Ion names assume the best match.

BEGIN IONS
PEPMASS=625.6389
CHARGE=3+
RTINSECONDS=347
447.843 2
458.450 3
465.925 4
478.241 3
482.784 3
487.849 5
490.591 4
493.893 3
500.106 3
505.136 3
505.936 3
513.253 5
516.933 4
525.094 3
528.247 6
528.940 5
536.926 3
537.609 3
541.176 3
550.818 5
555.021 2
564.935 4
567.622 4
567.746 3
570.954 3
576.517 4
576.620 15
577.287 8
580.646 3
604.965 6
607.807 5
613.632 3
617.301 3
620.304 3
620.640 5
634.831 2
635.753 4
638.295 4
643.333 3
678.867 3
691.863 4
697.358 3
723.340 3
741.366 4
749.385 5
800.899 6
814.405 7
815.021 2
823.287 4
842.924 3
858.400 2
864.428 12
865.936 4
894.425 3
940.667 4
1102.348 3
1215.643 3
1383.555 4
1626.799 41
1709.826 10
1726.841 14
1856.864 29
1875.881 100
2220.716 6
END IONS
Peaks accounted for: 691.86 [b12 2+], 749.39 [b13 2+ +D], 1626.80 [b14 +E], 864.43 [b15 2+ +T], 1709.83 [b15-H2O]
Best candidate: EVRKNKESKDPADETE
Confidence in the match: 90%
Lower-ranked matches: none
Chemical formula: C76H127N23O32; Monoisotopic mass: 1873.9017 Da; Intensity explained: 17%; Bonds covered: 4 of 15; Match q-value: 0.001; Protein: Stathmin (Stmn1, P54227); Position in protein: 132-147; Protein's organism: Mus musculus; Observed mass: 1873.895 Da; Stretches of unproven order: E1-A12

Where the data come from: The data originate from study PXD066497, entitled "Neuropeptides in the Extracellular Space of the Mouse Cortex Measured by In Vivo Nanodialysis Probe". Source species: Mus musculus. Dialysate: collected in capillaries, C18 ZipTip cleanup. Tissue: three-step extraction (water, acidified acetone, 0.25% formic acid). nanoElute C18 column (75 µm x 150 mm), 0.1% formic acid/acetonitrile gradient, timsTOF Pro, DDA-PASEF or PRM-PASEF. Measurement was carried out with no protease digestion. The measurements were made on timsTOF Pro.